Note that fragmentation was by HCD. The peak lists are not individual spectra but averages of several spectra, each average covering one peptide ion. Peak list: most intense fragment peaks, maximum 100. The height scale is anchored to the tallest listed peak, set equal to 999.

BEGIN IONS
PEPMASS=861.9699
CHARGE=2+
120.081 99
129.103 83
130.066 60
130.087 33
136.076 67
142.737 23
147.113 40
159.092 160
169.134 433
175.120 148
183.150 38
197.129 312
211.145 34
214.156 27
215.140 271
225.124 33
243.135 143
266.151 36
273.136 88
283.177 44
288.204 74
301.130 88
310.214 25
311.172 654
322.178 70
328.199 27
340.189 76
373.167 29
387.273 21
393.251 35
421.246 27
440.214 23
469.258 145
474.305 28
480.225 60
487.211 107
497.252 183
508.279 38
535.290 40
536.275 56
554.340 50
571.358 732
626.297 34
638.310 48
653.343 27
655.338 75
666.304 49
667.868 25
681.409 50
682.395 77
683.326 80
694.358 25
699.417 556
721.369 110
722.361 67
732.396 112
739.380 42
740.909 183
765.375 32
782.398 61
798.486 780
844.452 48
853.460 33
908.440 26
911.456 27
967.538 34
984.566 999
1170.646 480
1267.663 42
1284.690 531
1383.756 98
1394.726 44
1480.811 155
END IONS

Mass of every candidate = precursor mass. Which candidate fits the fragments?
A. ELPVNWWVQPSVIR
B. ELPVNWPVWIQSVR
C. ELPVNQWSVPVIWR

A, peptide ELPVNWWVQPSVIR. For the b and y ions, the match counts are 16 for A, 10 for B and 8 for C.

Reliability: very high
Annotation: y1 +R 175.120; y2 +I 288.204; y3 +V 387.273; y4 +S 474.305; y5 +P 571.358; y6 +Q 699.417; y7 +V 798.486; y8 +W 984.566; y9 +W 1170.646; y10 +N 1284.690; y11 +V 1383.756; y12 +P 1480.811; y12^2 740.909; b2 +EL 243.135; b3 +P 340.189; b6 +VNW 739.380; y6-H2O 681.409; y6-NH3 682.395; y8-NH3 967.538; y10-NH3 1267.663; y12-NH3^2 732.396; b2-H2O 225.124; b3-H2O 322.178; b4-H2O 421.246; b5-H2O 535.290; b5-NH3 536.275; b6-H2O 721.369; b7-NH3 908.440; a2 215.140; precursor-NH3^2 853.460; int PV-CO 169.134; int LP-CO 183.150; int PV 197.129; int LP 211.145; int NW-CO 273.136; int NW 301.130; int LPV 310.214; int PVN 311.172; int WW 373.167; int NWW 487.211; int PVNW 497.252; int PVNWW 683.326; int PVNWWV 782.398; W immonium 159.092; b6-H2O+i 722.361